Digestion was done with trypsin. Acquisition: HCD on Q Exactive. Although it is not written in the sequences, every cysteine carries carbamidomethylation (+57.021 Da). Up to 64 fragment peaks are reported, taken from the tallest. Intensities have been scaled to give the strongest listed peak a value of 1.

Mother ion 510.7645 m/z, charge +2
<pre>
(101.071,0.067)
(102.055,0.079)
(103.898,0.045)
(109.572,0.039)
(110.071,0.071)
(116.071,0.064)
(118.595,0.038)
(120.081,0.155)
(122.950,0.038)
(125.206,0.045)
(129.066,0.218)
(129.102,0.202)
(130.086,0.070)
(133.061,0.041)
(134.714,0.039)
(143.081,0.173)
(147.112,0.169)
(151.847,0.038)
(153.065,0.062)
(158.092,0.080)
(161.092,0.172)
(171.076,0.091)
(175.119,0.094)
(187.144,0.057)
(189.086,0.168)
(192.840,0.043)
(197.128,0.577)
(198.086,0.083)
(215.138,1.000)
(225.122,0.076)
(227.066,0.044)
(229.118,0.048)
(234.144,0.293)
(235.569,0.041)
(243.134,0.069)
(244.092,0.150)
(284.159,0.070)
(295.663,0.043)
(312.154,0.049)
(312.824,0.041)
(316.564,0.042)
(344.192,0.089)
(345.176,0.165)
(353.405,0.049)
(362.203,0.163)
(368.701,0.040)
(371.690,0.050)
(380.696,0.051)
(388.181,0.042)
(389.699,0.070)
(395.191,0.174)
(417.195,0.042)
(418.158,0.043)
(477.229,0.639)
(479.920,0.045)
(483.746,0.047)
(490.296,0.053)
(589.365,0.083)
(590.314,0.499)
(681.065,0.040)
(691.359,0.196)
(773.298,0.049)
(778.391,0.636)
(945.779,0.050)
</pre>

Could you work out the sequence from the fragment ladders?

Precursor: m/z 510.7645; charge: 2+; neutral mass: 1019.514 Da.

y series, C-terminal residue first, counted from water plus a proton (19.018):
y1 147.112: +128.094 = K
y2 234.144: +87.032 = S
y3 362.203: +128.059 = Q
y4 477.229: +115.026 = D
y5 590.314: +113.085 = L/I
y6 691.359: +101.045 = T
y7 778.391: +87.032 = S
Gap between the last y ion and the whole peptide (MH+): 242.13 = possibly E + L/I, or K + N (order not shown)

Partial sequence: [gap 242.13]STLDQSK. L = Leu or Ile.

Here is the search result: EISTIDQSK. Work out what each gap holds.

242.13: EI, 242.127 by calculation
Peptide mass: 1019.514 Da (calculated).

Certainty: near certain
Assignments: 147.112: y1, 234.144: y2, 362.203: y3, 477.229: y4, 590.314: y5, 295.663: y5^2, 691.359: y6, 778.391: y7, 389.699: y7^2, 243.134: b2, 129.102: y1-H2O, 130.086: y1-NH3, 344.192: y3-H2O, 345.176: y3-NH3, 380.696: y7-H2O^2, 225.122: b2-H2O, 312.154: b3-H2O, 102.055: a1, 215.138: a2, 161.092: internal-ST-CO, 171.076: internal-ST-H2O, 189.086: internal-ST, 229.118: internal-ID, 244.092: internal-DQ, 417.195: internal-STID, 101.071: imm. Q